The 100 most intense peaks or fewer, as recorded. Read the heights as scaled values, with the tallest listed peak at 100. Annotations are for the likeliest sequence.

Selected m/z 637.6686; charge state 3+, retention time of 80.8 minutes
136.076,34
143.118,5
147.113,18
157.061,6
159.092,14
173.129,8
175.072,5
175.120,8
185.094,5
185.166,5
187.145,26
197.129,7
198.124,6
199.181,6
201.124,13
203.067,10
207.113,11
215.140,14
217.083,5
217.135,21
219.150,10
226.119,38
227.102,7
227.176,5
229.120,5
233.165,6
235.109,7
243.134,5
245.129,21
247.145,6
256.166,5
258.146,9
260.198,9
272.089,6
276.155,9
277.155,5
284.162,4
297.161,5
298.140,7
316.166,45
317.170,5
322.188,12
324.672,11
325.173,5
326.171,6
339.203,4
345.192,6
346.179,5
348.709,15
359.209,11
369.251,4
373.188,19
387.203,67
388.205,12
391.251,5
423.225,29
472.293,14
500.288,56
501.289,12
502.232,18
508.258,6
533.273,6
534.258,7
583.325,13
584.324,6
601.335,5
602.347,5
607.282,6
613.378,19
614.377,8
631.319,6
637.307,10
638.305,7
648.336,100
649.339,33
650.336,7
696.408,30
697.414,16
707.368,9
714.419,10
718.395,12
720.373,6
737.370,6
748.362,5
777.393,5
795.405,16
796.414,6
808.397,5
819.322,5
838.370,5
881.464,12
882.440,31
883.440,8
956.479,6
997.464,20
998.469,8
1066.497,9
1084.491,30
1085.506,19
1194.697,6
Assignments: 147.113 (y(1) +K) | 276.155 (y(2) +E) | 423.225 (y(3) +F) | 648.336 (y(5) +PQ) | 324.672 (y(5)(2+)) | 795.405 (y(6) +F) | 882.440 (y(7) +S) | 997.464 (y(8) +D) | 1084.491 (y(9) +S) | 245.129 (b(2) +PF) | 316.166 (b(3) +A) | 387.203 (b(4) +A) | 500.288 (b(5) +I) | 613.378 (b(6) +L) | 714.419 (b(7) +T) | 258.146 (y(2)-H2O) | 533.273 (y(4)-H2O) | 534.258 (y(4)-NH3) | 777.393 (y(6)-H2O) | 696.408 (b(7)-H2O) | 217.135 (a(2)) | 359.209 (a(4)) | 472.293 (a(5)) | 173.129 (LS-CO internal) | 175.072 (SD-CO internal) | 187.145 (LT-CO internal) | 197.129 (LT-H2O internal) | 198.124 (PQ-CO internal) | 199.181 (IL-CO internal) | 201.124 (LS internal) | 203.067 (SD internal) | 207.113 (SF-CO internal) | 215.140 (LT internal) | 226.119 (PQ internal) | 227.176 (IL internal) | 235.109 (SF internal) | 256.166 (AAI internal) | 369.251 (AAIL internal) | 373.188 (FPQ internal) | 502.232 (PQFE internal) | 317.170 (b(3) 13C) | 325.173 (y(5)(2+) 13C) | 388.205 (b(4) 13C) | 501.289 (b(5) 13C) | 614.377 (b(6) 13C) | 649.339 (y(5) 13C) | 697.414 (b(7)-H2O 13C) | 796.414 (y(6) 13C) | 883.440 (y(7) 13C) | 998.469 (y(8) 13C)
Rank 1: PFAAILTLSDSFPQFEK, probability 99%
PTMs: none | Chemical formula: C91H135N19O26 | Error: +0.7 ppm | Bond coverage: 14 of 16 | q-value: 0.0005 | Observed mass: 1909.984 Da | Order taken from the database: P1-F2, P13-Q14

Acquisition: Digestion of the proteins employed trypsin. Acquired with HCD fragmentation.